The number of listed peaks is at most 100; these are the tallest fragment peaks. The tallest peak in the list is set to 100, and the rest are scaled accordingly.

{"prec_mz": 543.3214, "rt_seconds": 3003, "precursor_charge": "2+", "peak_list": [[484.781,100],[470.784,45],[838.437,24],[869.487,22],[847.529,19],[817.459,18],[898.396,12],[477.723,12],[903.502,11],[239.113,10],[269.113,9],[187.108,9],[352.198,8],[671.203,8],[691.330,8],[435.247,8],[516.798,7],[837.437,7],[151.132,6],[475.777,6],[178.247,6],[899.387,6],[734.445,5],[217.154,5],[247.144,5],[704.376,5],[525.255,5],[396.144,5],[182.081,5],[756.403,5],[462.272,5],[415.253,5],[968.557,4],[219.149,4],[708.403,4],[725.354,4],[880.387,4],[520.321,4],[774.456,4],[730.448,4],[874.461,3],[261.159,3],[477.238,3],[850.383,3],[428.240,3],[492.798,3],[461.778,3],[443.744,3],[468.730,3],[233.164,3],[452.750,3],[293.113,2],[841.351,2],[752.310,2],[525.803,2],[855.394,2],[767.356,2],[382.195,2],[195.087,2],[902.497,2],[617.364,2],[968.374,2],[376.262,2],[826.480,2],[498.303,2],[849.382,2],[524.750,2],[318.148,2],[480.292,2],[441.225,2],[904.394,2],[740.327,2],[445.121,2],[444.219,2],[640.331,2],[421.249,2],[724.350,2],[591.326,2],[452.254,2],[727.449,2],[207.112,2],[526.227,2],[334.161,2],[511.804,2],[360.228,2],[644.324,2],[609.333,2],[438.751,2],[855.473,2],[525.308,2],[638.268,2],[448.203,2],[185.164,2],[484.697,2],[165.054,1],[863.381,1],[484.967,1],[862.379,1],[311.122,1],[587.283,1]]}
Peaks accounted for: y2 (217.154), b2 (239.113), b3 (352.198), FLV internal (360.228), b7++ (435.247), b8-H2O++ (475.777), b4 (480.292), b8++ (484.781), y8++ (492.798), b5-H2O (591.326), b5 (609.333), y6 (734.445), b6 (756.403), y7 (847.529), b7 (869.487), b8 (968.557)
Plausible peptides:
- THLKEFLVV - 0.99
Mods: none
Chemical formula: C52H84N12O13
Calculated mass: 1084.6281 Da
Mass error: +0.2 ppm
Explained intensity: 36%
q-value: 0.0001
From protein: Nck-associated protein 1-like (NCKAP1L, P55160)
Protein positions: 1054-1062
Protein's organism: Homo sapiens
Neutral mass: 1084.628 Da

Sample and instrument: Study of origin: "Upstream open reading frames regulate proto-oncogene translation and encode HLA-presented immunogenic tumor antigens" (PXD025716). The analysed material came from Homo sapiens. No protease was added before measurement. Fragmentation technique: CID.